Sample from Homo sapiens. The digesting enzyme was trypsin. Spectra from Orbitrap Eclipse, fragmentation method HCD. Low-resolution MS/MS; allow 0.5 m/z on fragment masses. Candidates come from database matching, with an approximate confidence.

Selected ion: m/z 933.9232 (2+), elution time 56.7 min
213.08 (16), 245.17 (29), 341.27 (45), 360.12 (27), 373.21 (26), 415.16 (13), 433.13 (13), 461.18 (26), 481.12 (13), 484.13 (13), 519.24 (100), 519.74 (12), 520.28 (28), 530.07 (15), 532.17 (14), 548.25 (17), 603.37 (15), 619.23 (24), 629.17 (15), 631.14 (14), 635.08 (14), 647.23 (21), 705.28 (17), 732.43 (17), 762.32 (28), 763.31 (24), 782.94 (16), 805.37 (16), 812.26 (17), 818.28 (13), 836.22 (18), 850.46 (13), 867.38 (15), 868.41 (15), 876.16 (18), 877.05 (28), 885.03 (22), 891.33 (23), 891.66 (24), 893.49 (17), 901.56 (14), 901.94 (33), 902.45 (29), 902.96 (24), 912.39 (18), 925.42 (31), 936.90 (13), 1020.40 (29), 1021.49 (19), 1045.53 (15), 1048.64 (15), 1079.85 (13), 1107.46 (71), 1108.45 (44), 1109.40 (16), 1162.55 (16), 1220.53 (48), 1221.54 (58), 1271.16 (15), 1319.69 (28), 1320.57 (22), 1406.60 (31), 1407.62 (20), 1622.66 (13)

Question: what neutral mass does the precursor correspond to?
1865.832 Da, found by subtracting 1.00728 from the m/z and multiplying the difference by 2.

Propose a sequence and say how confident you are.
PM(ox)DTSVLSEEGGEPFQK (0.90) / P(ox)MDTSVLSEEGGEPFQK (0.10)

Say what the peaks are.
m/z 245.17: b2
m/z 360.12: b3
m/z 433.13: a4
m/z 461.18: b4
m/z 519.24: y4
m/z 530.07: b5-H2O
m/z 548.25: b5
m/z 619.23: a6
m/z 629.17: b6-H2O
m/z 647.23: b6
m/z 705.28: y6
m/z 762.32: y7
m/z 891.33: y8
m/z 1020.40: y9
m/z 1021.49: y9 isotope
m/z 1107.46: y10
m/z 1108.45: y10 isotope
m/z 1162.55: b11
m/z 1220.53: y11
m/z 1319.69: y12
m/z 1320.57: y12 isotope
m/z 1406.60: y13
m/z 1407.62: y13 isotope
m/z 1622.66: y15